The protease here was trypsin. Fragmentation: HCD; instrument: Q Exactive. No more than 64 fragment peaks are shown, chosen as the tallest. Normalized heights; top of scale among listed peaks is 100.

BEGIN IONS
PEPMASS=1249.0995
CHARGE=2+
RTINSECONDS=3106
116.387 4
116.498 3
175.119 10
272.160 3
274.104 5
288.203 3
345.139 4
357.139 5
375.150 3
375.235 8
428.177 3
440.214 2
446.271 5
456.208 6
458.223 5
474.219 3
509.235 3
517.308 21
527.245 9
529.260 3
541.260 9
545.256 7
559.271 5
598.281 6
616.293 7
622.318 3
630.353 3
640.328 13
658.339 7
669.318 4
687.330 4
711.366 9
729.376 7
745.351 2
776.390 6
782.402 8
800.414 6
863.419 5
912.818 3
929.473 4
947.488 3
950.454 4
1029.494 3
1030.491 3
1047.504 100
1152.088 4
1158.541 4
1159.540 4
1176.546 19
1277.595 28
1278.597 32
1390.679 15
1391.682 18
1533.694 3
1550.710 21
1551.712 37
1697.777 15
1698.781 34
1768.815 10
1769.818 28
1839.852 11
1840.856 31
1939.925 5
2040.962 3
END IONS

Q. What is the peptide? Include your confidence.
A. LASGETVAAFC(+57.02)LTEPSSGSDAASIR (99%)

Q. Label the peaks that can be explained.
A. 175.119 y1, 288.203 y2, 375.235 y3, 446.271 y4, 517.308 y5, 776.390 y8, 863.419 y9, 950.454 y10, 1047.504 y11, 1176.546 y12, 1277.595 y13, 1390.679 y14, 1550.710 y15, 1697.777 y16, 1768.815 y17, 1839.852 y18, 272.160 b3, 458.223 b5, 559.271 b6, 658.339 b7, 729.376 b8, 800.414 b9, 947.488 b10, 1029.494 y11-H2O, 1158.541 y12-H2O, 687.330 y14-NH3++, 1533.694 y15-NH3, 440.214 b5-H2O, 541.260 b6-H2O, 640.328 b7-H2O, 711.366 b8-H2O, 782.402 b9-H2O, 929.473 b10-H2O, 274.104 internal SGE, 345.139 internal ASGE, 375.150 internal SGET, 1030.491 y11-H2O isotope, 1159.540 y12-H2O isotope, 1278.597 y13 isotope, 1391.682 y14 isotope, 1551.712 y15 isotope

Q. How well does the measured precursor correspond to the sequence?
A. The theoretical value, m/z 1249.0974, yields a relative error of +1.7 ppm.

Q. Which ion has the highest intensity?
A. The ion observed at m/z 1047.504 is y11. It represents the last 11 residues (PSSGSDAASIR), charge 1+.